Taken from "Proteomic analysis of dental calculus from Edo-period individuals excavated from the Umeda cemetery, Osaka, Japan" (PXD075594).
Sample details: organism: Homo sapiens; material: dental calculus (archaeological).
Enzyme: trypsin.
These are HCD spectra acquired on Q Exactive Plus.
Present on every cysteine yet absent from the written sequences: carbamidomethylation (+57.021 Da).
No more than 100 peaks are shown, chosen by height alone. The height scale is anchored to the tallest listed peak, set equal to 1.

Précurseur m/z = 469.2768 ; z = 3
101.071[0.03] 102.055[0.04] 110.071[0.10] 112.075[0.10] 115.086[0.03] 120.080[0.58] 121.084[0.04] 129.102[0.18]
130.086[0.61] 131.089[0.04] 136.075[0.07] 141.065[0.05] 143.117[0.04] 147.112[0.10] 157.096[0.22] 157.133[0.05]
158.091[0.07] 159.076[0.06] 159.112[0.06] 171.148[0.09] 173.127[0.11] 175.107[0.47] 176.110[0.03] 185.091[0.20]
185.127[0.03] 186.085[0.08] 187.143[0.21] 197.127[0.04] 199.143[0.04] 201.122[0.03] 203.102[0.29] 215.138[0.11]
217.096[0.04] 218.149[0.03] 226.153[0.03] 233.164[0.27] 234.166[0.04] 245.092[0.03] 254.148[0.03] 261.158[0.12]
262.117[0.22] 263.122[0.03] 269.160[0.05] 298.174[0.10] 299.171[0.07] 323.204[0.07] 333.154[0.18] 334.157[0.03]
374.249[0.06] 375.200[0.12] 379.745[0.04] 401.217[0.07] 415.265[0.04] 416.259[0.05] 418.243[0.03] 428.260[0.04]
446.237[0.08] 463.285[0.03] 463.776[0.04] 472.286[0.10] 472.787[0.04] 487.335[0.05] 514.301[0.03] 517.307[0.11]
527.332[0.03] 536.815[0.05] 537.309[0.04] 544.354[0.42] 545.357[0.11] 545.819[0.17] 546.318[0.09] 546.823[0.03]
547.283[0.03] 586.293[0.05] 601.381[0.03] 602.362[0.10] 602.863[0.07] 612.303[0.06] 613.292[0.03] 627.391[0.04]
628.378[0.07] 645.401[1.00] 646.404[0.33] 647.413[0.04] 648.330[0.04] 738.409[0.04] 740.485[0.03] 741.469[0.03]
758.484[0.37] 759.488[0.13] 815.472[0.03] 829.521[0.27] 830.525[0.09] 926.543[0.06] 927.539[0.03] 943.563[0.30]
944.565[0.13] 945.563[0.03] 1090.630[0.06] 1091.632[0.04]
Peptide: TTLFNALTGLRAK
Confidence: 0.99
Modifications: none
Chemical formula: C63H108N18O18
Theoretical neutral mass: 1404.8089 Da
Error: -0.2 ppm
Precursor neutral mass: 1404.809 Da
Residues the ladder does not order: none
Matched peaks: 120.080 [imm F], 121.084 [imm F iso1], 129.102 [y1-H2O], 130.086 [y1-NH3], 131.089 [y1-NH3 iso1], 141.065 [int. TG-H2O], 147.112 [y1], 157.133 [int. AL-CO], 158.091 [int. NA-CO], 159.076 [int. TG], 175.107 [a2], 176.110 [a2 iso1], 185.091 [b2-H2O], 185.127 [int. AL], 186.085 [int. NA], 187.143 [int. TL-CO], 197.127 [int. TL-H2O], 201.122 [y2-NH3], 203.102 [b2], 215.138 [int. TL], 218.149 [y2], 233.164 [int. LF-CO], 234.166 [int. LF-CO iso1], 261.158 [int. LF], 262.117 [int. FN], 263.122 [int. FN iso1], 298.174 [b3-H2O], 299.171 [int. NAL], 323.204 [y6++], 333.154 [int. FNA], 334.157 [int. FNA iso1], 374.249 [y3], 375.200 [int. LFN], 379.745 [y7++], 415.265 [y8++], 428.260 [int. TGLR], 446.237 [int. LFNA], 463.285 [y9-H2O++], 463.776 [y9-NH3++], 472.286 [y9++], 472.787 [y9++ iso1], 487.335 [y4], 527.332 [y5-NH3], 536.815 [y10-H2O++], 537.309 [y10-NH3++], 544.354 [y5], 545.357 [y5 iso1], 545.819 [y10++], 546.318 [y10++ iso1], 546.823 [y10++ iso2], 602.362 [y11++], 602.863 [y11++ iso1], 627.391 [y6-H2O], 628.378 [y6-NH3], 645.401 [y6], 646.404 [y6 iso1], 647.413 [y6 iso2], 648.330 [b6], 758.484 [y7], 759.488 [y7 iso1], 829.521 [y8], 830.525 [y8 iso1], 926.543 [y9-NH3], 927.539 [y9-NH3 iso1], 943.563 [y9], 944.565 [y9 iso1], 945.563 [y9 iso2], 1090.630 [y10], 1091.632 [y10 iso1]